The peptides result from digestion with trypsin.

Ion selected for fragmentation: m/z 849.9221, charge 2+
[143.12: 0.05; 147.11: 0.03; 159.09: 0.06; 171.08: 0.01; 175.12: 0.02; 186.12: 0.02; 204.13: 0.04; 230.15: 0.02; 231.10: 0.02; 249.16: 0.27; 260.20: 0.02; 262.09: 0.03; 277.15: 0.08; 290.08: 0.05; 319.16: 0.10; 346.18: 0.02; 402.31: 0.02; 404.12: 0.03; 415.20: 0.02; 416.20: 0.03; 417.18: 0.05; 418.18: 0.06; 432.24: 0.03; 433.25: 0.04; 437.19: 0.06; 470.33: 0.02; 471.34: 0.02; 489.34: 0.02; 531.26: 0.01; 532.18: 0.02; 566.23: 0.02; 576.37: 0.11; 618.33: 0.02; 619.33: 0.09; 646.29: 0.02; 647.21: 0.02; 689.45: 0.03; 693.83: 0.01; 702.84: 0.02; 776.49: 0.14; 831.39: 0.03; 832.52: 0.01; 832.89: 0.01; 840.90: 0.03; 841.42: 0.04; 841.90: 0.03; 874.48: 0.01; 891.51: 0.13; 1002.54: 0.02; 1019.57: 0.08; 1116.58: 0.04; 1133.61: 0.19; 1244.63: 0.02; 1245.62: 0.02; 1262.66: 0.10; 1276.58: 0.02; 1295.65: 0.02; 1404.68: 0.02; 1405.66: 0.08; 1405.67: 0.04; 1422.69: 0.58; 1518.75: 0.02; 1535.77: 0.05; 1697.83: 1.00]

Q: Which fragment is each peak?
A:
147.11,y(1)
260.20,y(2)
402.31,y(3)
489.34,y(4)
576.37,y(5)
689.45,y(6)
776.49,y(7)
891.51,y(8)
1019.57,y(9)
1133.61,y(10)
1262.66,y(11)
1422.69,y(12)
1535.77,y(13)
277.15,b(2)
437.19,b(3)
566.23,b(4)
1002.54,y(9)-NH3
1116.58,y(10)-NH3
1245.62,y(11)-NH3
1404.68,y(12)-H2O
1405.66,y(12)-NH3
702.84,y(12)-H2O^2
1518.75,y(13)-NH3
249.16,a(2)
841.42,parent-NH3^2
230.15,SK(me) internal
262.09,C(cam)E-CO internal
290.08,C(cam)E internal
404.12,C(cam)EN internal
532.18,C(cam)ENQ internal

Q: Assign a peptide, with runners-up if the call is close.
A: YIC(cam)ENQDSISSK(me)LK
ID confidence: 0.90
Other possibilities: none

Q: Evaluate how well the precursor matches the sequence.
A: The calculated m/z comes out at 849.9220, for an error of +0.1 ppm.

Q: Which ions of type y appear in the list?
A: y1, y2, y3, y4, y5, y6, y7, y8, y9, y10, y11, y12 and y13.

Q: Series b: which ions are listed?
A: b2, b3 and b4.

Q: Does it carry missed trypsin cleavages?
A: No.